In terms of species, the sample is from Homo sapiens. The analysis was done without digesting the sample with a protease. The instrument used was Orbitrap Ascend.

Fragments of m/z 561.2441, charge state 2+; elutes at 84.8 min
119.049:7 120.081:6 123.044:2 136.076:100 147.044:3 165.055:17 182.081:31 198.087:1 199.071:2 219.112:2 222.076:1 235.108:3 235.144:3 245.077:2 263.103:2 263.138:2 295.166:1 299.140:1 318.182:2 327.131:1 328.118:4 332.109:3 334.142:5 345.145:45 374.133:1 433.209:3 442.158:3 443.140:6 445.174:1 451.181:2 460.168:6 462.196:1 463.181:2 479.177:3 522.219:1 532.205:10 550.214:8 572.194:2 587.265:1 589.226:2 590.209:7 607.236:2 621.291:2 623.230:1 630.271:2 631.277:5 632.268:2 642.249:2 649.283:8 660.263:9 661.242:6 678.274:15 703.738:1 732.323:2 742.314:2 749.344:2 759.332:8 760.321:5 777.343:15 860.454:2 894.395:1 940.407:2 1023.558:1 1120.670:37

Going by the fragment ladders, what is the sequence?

The neutral mass is 1120.474 Da for the 2+ precursor at m/z 561.2441.

b ions read from the N-terminal end; the starting point is a proton (1.007):
b? 345.145: +344.138 = a gap (residues unknown)
b? 460.168: +115.023 = D
b? 607.236: +147.068 = F
b? 678.274: +71.038 = A
b? 777.343: +99.069 = V
b? 940.407: +163.064 = Y
Beyond the last b ion, up to the whole peptide (MH+, less water): 163.06 = Y

These steps get as far as [344.138 Da]DFAVYY, leaving the gaps open.

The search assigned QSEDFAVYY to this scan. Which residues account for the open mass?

The gap of 344.138 is QSE, calculated 344.133.
Peptide mass: 1120.471 Da (calculated).

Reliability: 99%
Peak identities:
m/z 120.081: Imm-F
m/z 136.076: Imm-Y
m/z 182.081: y1
m/z 198.087: b2-18
m/z 199.071: b2-17
m/z 219.112: internal FA
m/z 235.108: internal DF-28
m/z 235.144: internal VY-28
m/z 245.077: internal ED
m/z 263.103: internal DF
m/z 263.138: internal VY
m/z 318.182: internal FAV
m/z 327.131: b3-18
m/z 328.118: b3-17
m/z 332.109: internal SED
m/z 334.142: internal DFA
m/z 345.145: b3
m/z 433.209: internal DFAV
m/z 442.158: b4-18
m/z 443.140: b4-17
m/z 460.168: b4
m/z 463.181: internal EDFA
m/z 479.177: internal SEDF
m/z 589.226: b5-18
m/z 590.209: b5-17
m/z 607.236: b5
m/z 660.263: b6-18
m/z 661.242: b6-17
m/z 678.274: b6
m/z 749.344: a7
m/z 759.332: b7-18
m/z 760.321: b7-17
m/z 777.343: b7
m/z 940.407: b8